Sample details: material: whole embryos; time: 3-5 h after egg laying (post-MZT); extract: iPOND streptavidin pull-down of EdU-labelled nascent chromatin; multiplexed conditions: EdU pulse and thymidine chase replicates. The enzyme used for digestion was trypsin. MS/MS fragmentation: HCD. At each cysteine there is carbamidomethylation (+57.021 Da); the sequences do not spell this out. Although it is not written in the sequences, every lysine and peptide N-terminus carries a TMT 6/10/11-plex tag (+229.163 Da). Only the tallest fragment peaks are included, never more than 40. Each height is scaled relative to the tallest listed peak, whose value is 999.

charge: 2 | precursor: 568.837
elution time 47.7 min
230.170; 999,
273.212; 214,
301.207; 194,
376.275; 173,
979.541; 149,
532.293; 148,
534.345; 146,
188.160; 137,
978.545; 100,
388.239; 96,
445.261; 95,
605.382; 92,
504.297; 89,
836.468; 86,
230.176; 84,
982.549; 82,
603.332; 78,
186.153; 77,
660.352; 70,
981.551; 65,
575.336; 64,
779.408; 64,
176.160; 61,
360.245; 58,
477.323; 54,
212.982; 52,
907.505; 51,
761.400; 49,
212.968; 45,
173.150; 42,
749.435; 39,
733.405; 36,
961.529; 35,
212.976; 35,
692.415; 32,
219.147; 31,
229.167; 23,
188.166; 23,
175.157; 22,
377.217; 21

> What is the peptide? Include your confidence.
ASGSAGTK
Chance of being right: 99%

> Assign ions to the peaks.
230.170 tag ion
273.212 a1
301.207 b1
360.245 a2
376.275 y1
388.239 b2
445.261 b3
477.323 y2
504.297 a4
532.293 b4
534.345 y3
575.336 a5
603.332 b5
605.382 y4
660.352 b6
692.415 y5
733.405 a7
749.435 y6
761.400 b7
836.468 y7

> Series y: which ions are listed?
y1, y2, y3, y4, y5, y6 and y7.

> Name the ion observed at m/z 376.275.
m/z 376.275 is labelled y1, which refers to the last residue (K), charge 1+.

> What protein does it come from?
Histone H1 (His1, P02255), residues 29 to 36; the same sequence is also encoded elsewhere (other genes: 5).

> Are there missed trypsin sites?
The peptide contains none.